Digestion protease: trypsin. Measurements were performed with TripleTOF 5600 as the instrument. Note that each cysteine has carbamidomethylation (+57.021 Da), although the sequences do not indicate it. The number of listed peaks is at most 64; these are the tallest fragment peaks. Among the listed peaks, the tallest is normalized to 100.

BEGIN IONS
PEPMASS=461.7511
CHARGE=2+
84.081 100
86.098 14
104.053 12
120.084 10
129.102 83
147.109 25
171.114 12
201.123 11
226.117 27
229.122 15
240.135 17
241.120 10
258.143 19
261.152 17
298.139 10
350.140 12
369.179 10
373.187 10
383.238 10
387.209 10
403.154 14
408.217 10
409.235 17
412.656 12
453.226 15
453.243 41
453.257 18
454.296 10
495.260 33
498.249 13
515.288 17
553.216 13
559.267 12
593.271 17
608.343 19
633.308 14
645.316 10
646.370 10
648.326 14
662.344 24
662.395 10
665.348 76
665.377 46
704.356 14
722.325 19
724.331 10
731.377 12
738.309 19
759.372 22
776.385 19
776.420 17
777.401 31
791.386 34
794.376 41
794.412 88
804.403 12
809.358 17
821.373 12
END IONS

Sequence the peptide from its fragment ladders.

Precursor m/z 461.7511 at 2+ works out to 921.488 Da neutral mass.

In the y series, reading runs from the C-terminus and begins at water plus a proton (19.018):
y2 261.152: +242.134 = a mass that would fit E + L/I, or K + N
y3 408.217: +147.065 = F
y4 495.260: +87.043 = S
y5 608.343: +113.083 = L/I
y6 665.348: +57.005 = G
Remaining mass between the last y ion and MH+: 257.15 = a mass that would fit E + K, or R + T

In the b series, reading runs from the N-terminus and begins at a proton (1.007):
b2 258.143: +257.136 = a mass that would fit A + W, or E + K, or R + T
b 515.288: +257.145 = a mass that would fit E + K, or R + T
b 662.344: +147.056 = F
b 776.385: +114.041 = N
Beyond the last b ion, up to the whole peptide (MH+, less water): 128.10 = K

These singly charged ions give only part of the sequence: [257.136 Da]GLSFNK. Any L could be I.

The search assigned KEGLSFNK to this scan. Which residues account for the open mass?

KE accounts for the 257.136 gap (calc. 257.138).
The whole peptide comes to 921.492 Da, against 921.488 measured.

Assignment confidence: 0.99
Matched peaks: 84.081 Imm-K-NH3, 86.098 Imm-L/I, 120.084 Imm-F, 129.102 y_1-H2O, 240.135 b_2-H2O, 241.120 b_2-NH3, 258.143 b_2, 261.152 y_2, 298.139 b_3-NH3, 408.217 y_3, 453.243 p-NH3(2+), 495.260 y_4, 498.249 b_5-NH3, 515.288 b_5, 608.343 y_5, 645.316 b_6-NH3, 648.326 y_6-NH3, 662.344 b_6, 665.348 y_6, 759.372 b_7-NH3, 776.385 b_7, 794.412 y_7